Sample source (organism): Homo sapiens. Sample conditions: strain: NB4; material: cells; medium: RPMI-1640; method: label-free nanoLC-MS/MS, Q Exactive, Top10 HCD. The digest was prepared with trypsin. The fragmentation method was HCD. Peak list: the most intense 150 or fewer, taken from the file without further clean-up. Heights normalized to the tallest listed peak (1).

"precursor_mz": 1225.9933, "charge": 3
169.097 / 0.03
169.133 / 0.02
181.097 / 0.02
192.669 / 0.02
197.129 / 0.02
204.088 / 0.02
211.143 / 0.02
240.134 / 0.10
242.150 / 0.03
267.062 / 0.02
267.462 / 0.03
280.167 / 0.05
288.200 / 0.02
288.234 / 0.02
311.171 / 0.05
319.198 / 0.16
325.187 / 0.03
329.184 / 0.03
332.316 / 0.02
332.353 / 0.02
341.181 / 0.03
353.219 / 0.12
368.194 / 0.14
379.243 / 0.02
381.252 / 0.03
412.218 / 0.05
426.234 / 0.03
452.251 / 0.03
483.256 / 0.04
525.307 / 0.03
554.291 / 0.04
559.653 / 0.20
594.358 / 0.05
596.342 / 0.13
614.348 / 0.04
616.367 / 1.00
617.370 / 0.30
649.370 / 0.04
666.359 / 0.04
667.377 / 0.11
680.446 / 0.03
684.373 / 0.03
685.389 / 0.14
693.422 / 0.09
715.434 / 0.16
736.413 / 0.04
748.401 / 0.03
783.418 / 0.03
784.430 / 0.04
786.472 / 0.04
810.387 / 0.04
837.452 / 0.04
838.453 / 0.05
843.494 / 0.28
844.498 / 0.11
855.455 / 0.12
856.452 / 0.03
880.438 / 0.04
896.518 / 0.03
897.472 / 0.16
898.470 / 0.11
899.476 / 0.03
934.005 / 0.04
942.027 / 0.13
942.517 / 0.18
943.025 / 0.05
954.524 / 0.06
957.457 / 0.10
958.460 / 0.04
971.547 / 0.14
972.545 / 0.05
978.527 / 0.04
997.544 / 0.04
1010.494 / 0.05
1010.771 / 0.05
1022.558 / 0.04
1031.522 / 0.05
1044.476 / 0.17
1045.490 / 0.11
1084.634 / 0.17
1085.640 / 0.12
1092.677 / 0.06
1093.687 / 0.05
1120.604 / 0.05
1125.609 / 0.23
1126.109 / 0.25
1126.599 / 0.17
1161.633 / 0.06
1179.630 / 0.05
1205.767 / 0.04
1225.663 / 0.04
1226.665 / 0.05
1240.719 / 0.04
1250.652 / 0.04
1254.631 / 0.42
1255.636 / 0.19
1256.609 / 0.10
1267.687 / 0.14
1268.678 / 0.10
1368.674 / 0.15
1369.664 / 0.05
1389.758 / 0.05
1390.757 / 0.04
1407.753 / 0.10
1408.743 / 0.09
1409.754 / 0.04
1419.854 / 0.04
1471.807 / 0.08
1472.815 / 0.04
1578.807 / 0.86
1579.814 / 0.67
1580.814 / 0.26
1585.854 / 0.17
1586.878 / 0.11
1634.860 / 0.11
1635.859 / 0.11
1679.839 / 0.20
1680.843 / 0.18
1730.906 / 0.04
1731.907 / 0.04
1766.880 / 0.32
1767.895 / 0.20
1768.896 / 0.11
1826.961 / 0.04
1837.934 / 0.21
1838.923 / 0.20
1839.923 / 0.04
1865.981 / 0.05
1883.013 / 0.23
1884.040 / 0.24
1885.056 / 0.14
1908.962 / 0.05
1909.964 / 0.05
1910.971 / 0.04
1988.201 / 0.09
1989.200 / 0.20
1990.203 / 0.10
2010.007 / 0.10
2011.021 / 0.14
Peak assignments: y(3) = 319.198, y(6) = 616.367, y(7) = 715.434, y(8) = 786.472, y(9) = 843.494, y(10) = 971.547, y(11) = 1084.634, y(15) = 1471.807, y(15)++ = 736.413, y(16) = 1585.854, y(19) = 1883.013, y(19)++ = 942.027, y(23)++ = 1125.609, y(29)++ = 1389.758, b(9) = 897.472, b(13) = 1267.687, y(10)-NH3 = 954.524, y(14)-NH3++ = 684.373, y(16)-H2O++ = 784.430, y(19)-NH3 = 1865.981, y(20)-NH3++ = 997.544, b(9)-NH3 = 880.438, b(10)-H2O = 978.527, b(12)-NH3 = 1179.630, b(13)-NH3 = 1250.652, b(15)-H2O = 1407.753, parent+++ = 1225.663, int. APA = 240.134, int. APAA = 311.171, int. GAVP = 325.187, int. PAAQ = 368.194, int. PVIA = 381.252, int. PTVN = 412.218, int. QPTV = 426.234, int. PVIANV = 594.358, y(6) isotope = 617.370, y(9) isotope = 844.498, b(9) isotope = 898.470, b(9) 2nd isotope = 899.476, y(10) isotope = 972.545, y(11) isotope = 1085.640, y(23)++ isotope = 1126.109, y(15) isotope = 1472.815
Putative peptide: DSTPVIANVVSLASAPAAQPTVNSNSVLQGAVPTVTAK with an M+1 precursor (confidence 90%)
Molecular formula: C159H268N44O55
Protein: Zinc finger MYM-type protein 4 (ZMYM4, Q5VZL5)
Position in protein: 881-918
Neutral mass: 3674.958 Da (M+1 peak)
Order not fixed by the main ion series: D1-V9, V10-A13, S14-A15, P16-Q19, P20-V22, S24-V27, P33-V35, T36-K38